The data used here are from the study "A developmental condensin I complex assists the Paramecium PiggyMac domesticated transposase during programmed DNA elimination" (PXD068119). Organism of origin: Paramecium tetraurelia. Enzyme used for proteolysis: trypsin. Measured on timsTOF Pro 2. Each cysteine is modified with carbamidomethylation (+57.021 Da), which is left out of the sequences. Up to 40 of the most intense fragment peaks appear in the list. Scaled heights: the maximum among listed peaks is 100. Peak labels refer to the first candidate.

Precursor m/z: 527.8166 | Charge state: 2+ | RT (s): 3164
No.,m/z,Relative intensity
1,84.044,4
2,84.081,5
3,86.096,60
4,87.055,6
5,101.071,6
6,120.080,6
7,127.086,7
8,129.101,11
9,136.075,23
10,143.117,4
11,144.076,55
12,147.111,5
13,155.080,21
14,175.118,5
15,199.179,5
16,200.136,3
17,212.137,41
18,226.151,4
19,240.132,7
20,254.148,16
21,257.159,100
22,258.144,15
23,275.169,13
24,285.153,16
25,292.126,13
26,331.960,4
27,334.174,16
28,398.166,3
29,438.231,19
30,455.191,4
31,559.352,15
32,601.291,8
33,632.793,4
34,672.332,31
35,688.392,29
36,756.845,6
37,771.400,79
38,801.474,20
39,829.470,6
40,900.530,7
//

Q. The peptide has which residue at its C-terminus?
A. Arginine (R).

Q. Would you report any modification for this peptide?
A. No, none to report.

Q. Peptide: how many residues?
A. Length: 10 residues.

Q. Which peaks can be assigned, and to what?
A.
84.044 → E-H2O immonium
86.096 → L/I immonium
127.086 → a2
155.080 → b2
175.118 → y1
226.151 → a3
254.148 → b3
559.352 → y5
688.392 → y6
801.474 → y7

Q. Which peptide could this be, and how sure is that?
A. GPVIESIIAR - 99%